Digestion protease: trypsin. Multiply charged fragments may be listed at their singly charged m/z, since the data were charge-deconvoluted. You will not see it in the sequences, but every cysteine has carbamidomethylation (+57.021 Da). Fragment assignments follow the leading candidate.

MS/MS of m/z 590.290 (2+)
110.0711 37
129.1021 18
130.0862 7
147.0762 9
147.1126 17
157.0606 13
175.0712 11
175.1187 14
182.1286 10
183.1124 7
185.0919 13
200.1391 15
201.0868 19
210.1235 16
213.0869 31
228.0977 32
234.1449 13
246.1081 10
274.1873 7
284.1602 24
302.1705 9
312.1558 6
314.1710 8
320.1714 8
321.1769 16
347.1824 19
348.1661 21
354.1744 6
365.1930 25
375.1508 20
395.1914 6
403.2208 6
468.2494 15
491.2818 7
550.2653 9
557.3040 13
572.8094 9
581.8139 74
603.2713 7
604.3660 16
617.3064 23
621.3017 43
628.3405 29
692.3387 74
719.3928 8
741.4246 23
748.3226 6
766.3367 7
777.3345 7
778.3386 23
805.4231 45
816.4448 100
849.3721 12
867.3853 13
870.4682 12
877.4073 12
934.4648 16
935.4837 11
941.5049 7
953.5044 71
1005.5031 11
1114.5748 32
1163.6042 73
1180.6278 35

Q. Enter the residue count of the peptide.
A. Residues: 11.

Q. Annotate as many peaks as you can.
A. 175.1187 y1 +R, 274.1873 y2 +V, 550.2653 y4 +M[Oxidation]E, 621.3017 y5 +A, 692.3387 y6 +A, 805.4231 y7 +L, 934.4648 y8 +E, 1005.5031 y9 +A, 175.0712 b2 +SS, 246.1081 b3 +A, 375.1508 b4 +E, 557.3040 y5-64, 628.3405 y6-64, 741.4246 y7-64, 870.4682 y8-64, 941.5049 y9-64, 157.0606 b2-18, 228.0977 b3-18, 147.0762 a2, 314.1710 internal-AEL

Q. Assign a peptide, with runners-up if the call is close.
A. SSAELAAM[Oxidation]EVR
Est. probability: 99%
Runners-up: none found

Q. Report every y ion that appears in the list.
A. y1, y2, y4, y5, y6, y7, y8 and y9.

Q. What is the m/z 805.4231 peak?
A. m/z 805.4231 is due to y7, that is, the last 7 residues (LAAMEVR), charge 1+.

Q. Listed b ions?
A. b2, b3 and b4.